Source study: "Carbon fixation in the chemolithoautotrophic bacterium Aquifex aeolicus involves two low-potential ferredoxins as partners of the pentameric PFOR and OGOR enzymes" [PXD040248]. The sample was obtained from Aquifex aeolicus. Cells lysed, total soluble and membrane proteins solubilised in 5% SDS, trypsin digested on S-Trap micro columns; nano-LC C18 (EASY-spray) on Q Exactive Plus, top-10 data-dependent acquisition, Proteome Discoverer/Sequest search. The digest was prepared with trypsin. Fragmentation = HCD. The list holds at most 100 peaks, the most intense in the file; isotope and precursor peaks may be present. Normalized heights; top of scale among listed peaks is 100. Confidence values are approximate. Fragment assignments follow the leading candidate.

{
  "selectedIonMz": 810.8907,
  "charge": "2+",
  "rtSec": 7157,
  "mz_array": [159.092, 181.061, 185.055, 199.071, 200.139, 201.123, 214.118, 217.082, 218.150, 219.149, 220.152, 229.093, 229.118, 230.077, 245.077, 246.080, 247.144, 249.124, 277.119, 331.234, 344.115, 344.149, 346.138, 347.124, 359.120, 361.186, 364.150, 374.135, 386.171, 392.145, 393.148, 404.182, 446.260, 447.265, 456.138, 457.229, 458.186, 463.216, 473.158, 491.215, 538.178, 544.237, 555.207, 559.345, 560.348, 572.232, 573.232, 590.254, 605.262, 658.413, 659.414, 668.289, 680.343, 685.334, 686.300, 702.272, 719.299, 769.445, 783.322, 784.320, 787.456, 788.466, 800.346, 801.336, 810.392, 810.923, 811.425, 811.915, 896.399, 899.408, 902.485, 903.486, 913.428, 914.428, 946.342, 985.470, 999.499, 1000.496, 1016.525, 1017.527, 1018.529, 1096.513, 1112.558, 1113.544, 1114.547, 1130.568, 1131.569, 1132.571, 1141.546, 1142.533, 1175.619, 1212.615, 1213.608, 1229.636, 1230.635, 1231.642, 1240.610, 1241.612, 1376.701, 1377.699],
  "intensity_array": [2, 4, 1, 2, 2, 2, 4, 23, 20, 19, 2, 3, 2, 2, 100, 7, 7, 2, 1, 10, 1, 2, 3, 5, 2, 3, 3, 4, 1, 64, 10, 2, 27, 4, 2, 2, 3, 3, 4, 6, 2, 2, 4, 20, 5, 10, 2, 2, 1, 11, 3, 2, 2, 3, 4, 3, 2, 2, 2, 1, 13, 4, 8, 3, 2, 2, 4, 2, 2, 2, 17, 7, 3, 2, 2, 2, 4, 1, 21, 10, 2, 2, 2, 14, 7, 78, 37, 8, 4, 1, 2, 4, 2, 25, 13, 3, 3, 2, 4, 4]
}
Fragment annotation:
218.150,y2
331.234,y3
446.260,y4
559.345,y5
658.413,y6
787.456,y7
902.485,y8
1016.525,y9
1130.568,y10
1229.636,y11
1376.701,y12
245.077,b2
392.145,b3
491.215,b4
605.262,b5
719.299,b6
200.139,y2-H2O
201.123,y2-NH3
769.445,y7-H2O
999.499,y9-NH3
1112.558,y10-H2O
1113.544,y10-NH3
1212.615,y11-NH3
680.343,y12-NH3(2+)
374.135,b3-H2O
702.272,b6-NH3
946.342,b8-NH3
217.082,a2
364.150,a3
463.216,a4
214.118,int. VN
219.149,int. FV-CO
229.093,int. NN
229.118,int. EV
230.077,int. ND
247.144,int. FV
249.124,int. EF-CO
277.119,int. EF
359.120,int. NDE
361.186,int. FVN
457.229,int. DEVI
458.186,int. NDEV
220.152,int. FV-CO M+1
246.080,b2 M+1
393.148,b3 M+1
447.265,y4 M+1
560.348,y5 M+1
659.414,y6 M+1
788.466,y7 M+1
903.486,y8 M+1
1000.496,y9-NH3 M+1
1017.527,y9 M+1
1018.529,y9 M+2
1114.547,y10-NH3 M+1
1131.569,y10 M+1
1132.571,y10 M+2
1230.635,y11 M+1
1231.642,y11 M+2
1377.699,y12 M+1
Likeliest peptide: DEFVNNDEVIDIAK
Chance of being right: 99%
Mods: none
Chemical formula: C70H109N17O27
Calculated mass: 1619.7679 Da
Precursor mass error: -0.6 ppm
Cleavages seen: 11 of 13
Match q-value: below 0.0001
Source protein: Putative carboxymethylenebutenolidase (aq_1997, O67802)
Position in protein: 167-180
Protein's organism: Aquifex aeolicus
Measured neutral mass: 1619.767 Da
Order not fixed by the main ion series: D1-E2, A13-K14